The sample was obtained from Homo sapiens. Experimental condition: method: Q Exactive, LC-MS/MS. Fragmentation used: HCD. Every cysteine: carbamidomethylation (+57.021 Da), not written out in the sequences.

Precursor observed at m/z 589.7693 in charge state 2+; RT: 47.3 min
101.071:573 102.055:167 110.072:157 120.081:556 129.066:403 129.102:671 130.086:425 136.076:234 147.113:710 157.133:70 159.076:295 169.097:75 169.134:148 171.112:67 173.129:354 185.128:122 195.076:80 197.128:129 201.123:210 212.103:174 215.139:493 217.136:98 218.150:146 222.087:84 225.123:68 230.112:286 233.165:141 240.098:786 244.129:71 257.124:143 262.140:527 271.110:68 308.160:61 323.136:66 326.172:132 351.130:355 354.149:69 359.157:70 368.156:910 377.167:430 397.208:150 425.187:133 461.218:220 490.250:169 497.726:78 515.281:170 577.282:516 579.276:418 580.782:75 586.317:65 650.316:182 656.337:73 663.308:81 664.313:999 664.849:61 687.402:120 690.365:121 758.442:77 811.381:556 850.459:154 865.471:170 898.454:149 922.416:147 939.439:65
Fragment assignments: 147.113 y1 +K, 262.140 y2 +D, 377.167 y3 +D, 490.250 y4 +L, 577.282 y5 +S, 664.313 y6 +S, 811.381 y7 +F, 939.439 y8 +Q, 240.098 b2 +[Gln->pyro-Glu]-QQ, 368.156 b3 +Q, 129.102 y1-H2O, 130.086 y1-NH3, 244.129 y2-H2O, 359.157 y3-H2O, 922.416 y8-NH3, 461.218 y8-H2O++, 222.087 b2-H2O, 351.130 b3-NH3, 212.103 a2, 173.129 internal SL-CO, 201.123 internal SL, 257.124 internal QQ, 101.071 imm Q, 120.081 imm F
Interpretation: [Gln->pyro-Glu]-QQQFSSLDDK
How sure: 99%
Modified residues: cyclisation to pyroglutamate on the N-terminus; Calculated monoisotopic mass: 1177.5251 Da; Precursor mass error: -0.9 ppm; Backbone bonds with an ion: 8 of 9; Source protein: 2-oxoisovalerate dehydrogenase subunit alpha, mitochondrial (BCKDHA, P12694); Position in protein: 42-51; Protein's organism: Homo sapiens; Stretches of unproven order: Q1-Q2